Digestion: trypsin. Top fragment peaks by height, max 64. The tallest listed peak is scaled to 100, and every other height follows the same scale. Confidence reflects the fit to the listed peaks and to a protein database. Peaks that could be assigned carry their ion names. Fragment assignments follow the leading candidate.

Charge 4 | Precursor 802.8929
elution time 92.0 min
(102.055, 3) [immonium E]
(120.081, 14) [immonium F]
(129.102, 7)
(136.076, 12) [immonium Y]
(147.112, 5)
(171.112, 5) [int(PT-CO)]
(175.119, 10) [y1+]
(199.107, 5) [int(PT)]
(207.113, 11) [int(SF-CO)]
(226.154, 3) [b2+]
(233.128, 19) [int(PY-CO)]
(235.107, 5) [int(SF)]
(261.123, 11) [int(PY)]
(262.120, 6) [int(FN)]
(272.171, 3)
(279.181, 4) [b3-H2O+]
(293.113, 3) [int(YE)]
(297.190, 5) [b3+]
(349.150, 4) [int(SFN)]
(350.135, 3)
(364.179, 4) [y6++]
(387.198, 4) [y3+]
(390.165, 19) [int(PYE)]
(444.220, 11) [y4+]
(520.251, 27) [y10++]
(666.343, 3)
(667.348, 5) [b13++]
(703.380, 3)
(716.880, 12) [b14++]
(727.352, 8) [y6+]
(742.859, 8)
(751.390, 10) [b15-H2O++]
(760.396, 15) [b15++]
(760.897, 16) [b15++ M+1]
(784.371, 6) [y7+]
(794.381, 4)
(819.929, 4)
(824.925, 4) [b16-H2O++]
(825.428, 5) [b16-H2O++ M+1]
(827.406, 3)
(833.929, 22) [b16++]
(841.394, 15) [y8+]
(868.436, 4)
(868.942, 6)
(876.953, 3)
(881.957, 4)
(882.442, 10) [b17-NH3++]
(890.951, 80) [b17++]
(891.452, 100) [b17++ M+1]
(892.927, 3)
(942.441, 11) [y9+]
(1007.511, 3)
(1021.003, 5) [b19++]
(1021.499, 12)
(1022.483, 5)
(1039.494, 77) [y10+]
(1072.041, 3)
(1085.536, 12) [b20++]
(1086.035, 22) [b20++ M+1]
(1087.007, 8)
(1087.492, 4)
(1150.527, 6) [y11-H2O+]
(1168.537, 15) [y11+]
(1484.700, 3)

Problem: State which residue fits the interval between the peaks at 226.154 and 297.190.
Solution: Difference 71.036, in line with alanine (A) (residue mass 71.037).

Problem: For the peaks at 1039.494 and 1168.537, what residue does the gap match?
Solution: The step is 129.043; glutamate (E) has residue mass 129.043 and matches it.

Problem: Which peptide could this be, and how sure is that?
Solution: {"KPAPPQGSRPESTVSFNPYEPTGGPWGPDR": 0.99}

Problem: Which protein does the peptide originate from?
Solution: Tyrosine-protein kinase SYK (Syk, P48025), residues 299 to 328.